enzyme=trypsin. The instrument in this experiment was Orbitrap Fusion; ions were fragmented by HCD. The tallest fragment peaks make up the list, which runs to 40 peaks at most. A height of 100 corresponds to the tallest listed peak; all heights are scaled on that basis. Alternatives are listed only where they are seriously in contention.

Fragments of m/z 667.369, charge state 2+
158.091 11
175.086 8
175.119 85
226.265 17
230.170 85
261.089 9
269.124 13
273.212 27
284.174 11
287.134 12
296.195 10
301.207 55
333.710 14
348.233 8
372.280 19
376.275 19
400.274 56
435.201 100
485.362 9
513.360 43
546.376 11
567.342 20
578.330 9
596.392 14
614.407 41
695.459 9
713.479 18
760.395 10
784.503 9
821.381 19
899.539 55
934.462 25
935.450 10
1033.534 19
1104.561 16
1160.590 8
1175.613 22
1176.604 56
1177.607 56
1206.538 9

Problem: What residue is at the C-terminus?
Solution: Arginine, written R.

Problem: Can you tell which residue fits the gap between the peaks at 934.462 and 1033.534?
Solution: The separation is 99.072, consistent with valine (V) at residue mass 99.068.

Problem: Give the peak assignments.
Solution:
ion	m/z
y1-NH3	158.091
y1	175.119
tag ion	230.170
ME internal	261.089
a1	273.212
y2-NH3	287.134
b1	301.207
a2	372.280
b2	400.274
y3	435.201
a3	485.362
b3	513.360
b4-H2O	596.392
b4	614.407
b5-H2O	695.459
b5	713.479
y7	821.381
b7	899.539
y8	934.462
y9	1033.534

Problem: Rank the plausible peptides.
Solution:
  [+229.1629]-AVLTVADMER (99%)

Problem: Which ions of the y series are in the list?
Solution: y1, y3, y7, y8 and y9.